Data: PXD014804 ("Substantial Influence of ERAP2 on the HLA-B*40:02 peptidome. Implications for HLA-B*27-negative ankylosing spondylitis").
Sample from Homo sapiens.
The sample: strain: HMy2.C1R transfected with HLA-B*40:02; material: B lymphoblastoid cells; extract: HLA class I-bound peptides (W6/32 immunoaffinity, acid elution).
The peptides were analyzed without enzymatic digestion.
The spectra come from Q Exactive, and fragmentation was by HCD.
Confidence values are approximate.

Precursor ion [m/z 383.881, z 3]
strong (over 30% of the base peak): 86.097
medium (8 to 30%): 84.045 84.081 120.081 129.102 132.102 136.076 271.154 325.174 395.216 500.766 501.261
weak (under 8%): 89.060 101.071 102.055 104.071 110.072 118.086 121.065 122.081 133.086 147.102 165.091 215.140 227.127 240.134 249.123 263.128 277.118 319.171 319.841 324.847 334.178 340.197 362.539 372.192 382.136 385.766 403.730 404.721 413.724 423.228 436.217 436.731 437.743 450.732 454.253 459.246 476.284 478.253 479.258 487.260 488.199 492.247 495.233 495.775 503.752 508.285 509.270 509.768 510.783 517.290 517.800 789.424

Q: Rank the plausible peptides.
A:
#1 FERKLDQTI | very likely

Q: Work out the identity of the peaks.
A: y1 (132.102) | b2 (277.118) | b6 (789.424) | b6++ (395.216) | b7++ (459.246) | b8++ (509.768) | y2-H2O (215.140) | b7-NH3++ (450.732) | b8-H2O++ (500.766) | b8-NH3++ (501.261) | a2 (249.123) | immonium E-H2O (84.045) | immonium K-NH3 (84.081) | immonium L/I (86.097) | immonium Q (101.071) | immonium E (102.055) | immonium F (120.081)

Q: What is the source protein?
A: SWI/SNF-related matrix-associated actin-dependent regulator of chromatin subfamily D member 1 (SMARCD1, Q96GM5), residues 153 to 161; number of other genes with the same peptide: 2.

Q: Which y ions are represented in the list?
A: y1.

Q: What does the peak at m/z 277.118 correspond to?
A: The ion b2 gives the peak at m/z 277.118; it corresponds to the first 2 residues (FE), charge 1+.

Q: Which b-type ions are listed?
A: b2, b6, b7 and b8.